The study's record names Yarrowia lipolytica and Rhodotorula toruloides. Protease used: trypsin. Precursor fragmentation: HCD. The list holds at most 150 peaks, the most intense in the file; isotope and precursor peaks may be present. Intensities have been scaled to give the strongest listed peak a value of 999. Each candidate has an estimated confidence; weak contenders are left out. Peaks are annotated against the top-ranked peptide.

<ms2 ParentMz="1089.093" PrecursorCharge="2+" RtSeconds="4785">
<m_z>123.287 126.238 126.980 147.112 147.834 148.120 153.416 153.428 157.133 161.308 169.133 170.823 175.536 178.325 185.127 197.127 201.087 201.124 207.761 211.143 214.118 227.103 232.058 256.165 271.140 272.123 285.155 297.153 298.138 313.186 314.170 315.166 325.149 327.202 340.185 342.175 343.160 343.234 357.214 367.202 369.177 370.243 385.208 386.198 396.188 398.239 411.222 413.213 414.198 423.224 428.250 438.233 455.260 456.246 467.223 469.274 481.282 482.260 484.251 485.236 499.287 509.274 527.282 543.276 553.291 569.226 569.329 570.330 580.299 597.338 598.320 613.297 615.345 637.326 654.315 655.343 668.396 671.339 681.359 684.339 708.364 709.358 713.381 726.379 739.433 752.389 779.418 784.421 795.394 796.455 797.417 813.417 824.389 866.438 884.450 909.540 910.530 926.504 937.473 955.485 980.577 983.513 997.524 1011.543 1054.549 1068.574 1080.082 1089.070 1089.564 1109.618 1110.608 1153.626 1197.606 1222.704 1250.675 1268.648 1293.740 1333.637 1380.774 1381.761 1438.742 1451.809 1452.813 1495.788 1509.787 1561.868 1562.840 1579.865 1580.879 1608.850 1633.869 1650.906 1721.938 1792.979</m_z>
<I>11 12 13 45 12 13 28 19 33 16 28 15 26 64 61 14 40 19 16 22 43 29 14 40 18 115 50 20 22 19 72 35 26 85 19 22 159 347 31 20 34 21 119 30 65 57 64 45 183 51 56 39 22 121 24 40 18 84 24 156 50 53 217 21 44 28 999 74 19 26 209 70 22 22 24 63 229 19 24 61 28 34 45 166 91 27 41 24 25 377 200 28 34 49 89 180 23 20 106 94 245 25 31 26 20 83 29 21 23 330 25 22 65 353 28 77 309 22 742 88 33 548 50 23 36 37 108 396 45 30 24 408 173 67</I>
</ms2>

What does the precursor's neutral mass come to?
Multiplying (m/z − 1.00728) by 2 gives a neutral mass of 2176.171 Da.

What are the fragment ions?
m/z 569.329: y5
m/z 1380.774: y14
m/z 1451.809: y15
m/z 1650.906: y17
m/z 1579.865: y16
m/z 796.455: y8
m/z 1222.704: y12
m/z 343.234: y3
m/z 1109.618: y11
m/z 1293.740: y13
m/z 980.577: y10
m/z 668.396: y6
m/z 527.282: b6
m/z 598.320: b7
m/z 797.417: b9
m/z 909.540: y9
m/z 1721.938: y18
m/z 726.379: b8
m/z 343.160: int AEAA
m/z 456.246: b5
m/z 385.208: b4
m/z 272.123: int AEA
m/z 1562.840: y16-NH3
m/z 937.473: b11-H2O
m/z 955.485: b11
m/z 739.433: y7
m/z 884.450: b10
m/z 1068.574: b12
m/z 1268.648: b14
m/z 570.330: y5 isotope
m/z 314.170: b3
m/z 1792.979: y19
m/z 1197.606: b13
m/z 185.127: b2
m/z 428.250: a5
m/z 509.274: b6-H2O
m/z 423.224: int VPEP
m/z 1452.813: y15 isotope
m/z 285.155: int AAAA
m/z 499.287: a6
m/z 866.438: b10-H2O
m/z 1580.879: y16 isotope
m/z 147.112: y1
m/z 214.118: int AAA
m/z 201.087: int AE
m/z 438.233: b5-H2O
m/z 1561.868: y16-H2O
m/z 1509.787: b17
m/z 709.358: b8-NH3
m/z 1438.742: b16
m/z 157.133: a2
m/z 357.214: a4
m/z 1608.850: b18
m/z 227.103: int PE
m/z 1080.082: precursor-H2O++
m/z 708.364: b8-H2O
m/z 169.133: int VP-CO
m/z 1633.869: y17-NH3
m/z 342.175: int AAAQ
m/z 367.202: b4-H2O
m/z 313.186: int ALGA
m/z 271.140: int AAQ
m/z 197.127: int VP

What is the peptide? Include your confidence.
IAEAAAAQASALEALGAVPEPVK - firm, 99%

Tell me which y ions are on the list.
y1, y3, y5, y6, y7, y8, y9, y10, y11, y12, y13, y14, y15, y16, y17, y18 and y19.

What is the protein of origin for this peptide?
Eukaryotic translation initiation factor 3 subunit L (FGENESH: predicted gene_7.194, A0A0K3CG87, Rhodotorula toruloides), residues 40 to 62 (not unique: other genes encoding it, 3).